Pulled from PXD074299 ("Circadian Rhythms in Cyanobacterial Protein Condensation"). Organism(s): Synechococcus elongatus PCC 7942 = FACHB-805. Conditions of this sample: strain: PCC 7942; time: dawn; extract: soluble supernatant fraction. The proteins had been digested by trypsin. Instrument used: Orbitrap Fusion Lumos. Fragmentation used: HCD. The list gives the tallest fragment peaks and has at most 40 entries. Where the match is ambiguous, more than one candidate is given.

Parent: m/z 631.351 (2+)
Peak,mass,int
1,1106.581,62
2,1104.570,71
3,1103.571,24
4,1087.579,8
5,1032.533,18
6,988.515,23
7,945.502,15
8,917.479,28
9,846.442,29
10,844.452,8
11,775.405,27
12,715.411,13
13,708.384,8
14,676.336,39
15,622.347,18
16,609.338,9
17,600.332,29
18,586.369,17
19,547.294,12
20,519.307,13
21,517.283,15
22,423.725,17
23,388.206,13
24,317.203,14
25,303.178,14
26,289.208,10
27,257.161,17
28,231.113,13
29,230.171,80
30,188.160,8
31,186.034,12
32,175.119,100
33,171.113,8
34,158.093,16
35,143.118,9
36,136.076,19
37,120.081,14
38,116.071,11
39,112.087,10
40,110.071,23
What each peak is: y1+ +R = 175.12 | y6+ = 586.37 | y7+ +E = 715.41 | y8+ +E = 844.45 | y9+ +T = 945.50 | b1+ +[TMT6plex]-S = 317.20 | b3+ +TE = 547.29 | b4+ +E = 676.34 | b5+ +V = 775.41 | b6+ +A = 846.44 | b7+ +A = 917.48 | b8+ +A = 988.52 | b9+ +V = 1087.58 | y1-NH3+ = 158.09 | y2-NH3+ = 257.16 | a1+ = 289.21 | precursor-H2O++ = 622.35 | int VA-CO = 143.12 | int VA = 171.11 | immonium R-NH3 = 112.09 | tag ion = 230.17
Leading candidate: [TMT6plex]-STEEVAAAVR
Posterior probability: 0.99
Alternatives: n/a
Molecular formula: C50[13C]4H93N14[15N]O19; Matched intensity: 56%; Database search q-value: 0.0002; Neutral mass: 1260.687 Da